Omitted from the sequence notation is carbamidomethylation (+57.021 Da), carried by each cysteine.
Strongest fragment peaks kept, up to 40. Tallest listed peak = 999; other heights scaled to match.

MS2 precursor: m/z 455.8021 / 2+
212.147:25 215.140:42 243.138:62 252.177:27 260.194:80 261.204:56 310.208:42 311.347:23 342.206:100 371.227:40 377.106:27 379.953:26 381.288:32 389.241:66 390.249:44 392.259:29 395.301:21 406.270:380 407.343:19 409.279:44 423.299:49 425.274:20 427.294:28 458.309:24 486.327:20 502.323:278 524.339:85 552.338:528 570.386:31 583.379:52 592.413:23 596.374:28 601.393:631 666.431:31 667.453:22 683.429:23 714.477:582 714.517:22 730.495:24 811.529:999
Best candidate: VPLVIELK (prob. 99%)
PTMs: none
Formula: C44H79N9O11
Calculated monoisotopic mass: 909.5899 Da
Precursor mass error: -0.3 ppm
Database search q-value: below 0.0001
Protein match: Glycerophosphoryl diester phosphodiesterase family protein (BruAb1_1172, Q57CX3)
Taxon: Brucella abortus
Measured neutral mass: 909.590 Da
Residues whose order the peaks leave open: L7-K8
Interpreted peaks:
y7: 811.529
y5: 601.393
y6: 714.477
internal PLVIE: 552.338
y7^2: 406.270
y4: 502.323
y2: 260.194
y3: 389.241
y5-H2O: 583.379
internal PLVI: 423.299
b4: 409.279
b3: 310.208
y3-H2O: 371.227
a4: 381.288

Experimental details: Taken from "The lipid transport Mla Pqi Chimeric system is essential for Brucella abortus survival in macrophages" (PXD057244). Taxonomy: Brucella abortus. The digesting enzyme was trypsin. Recorded on timsTOF Pro.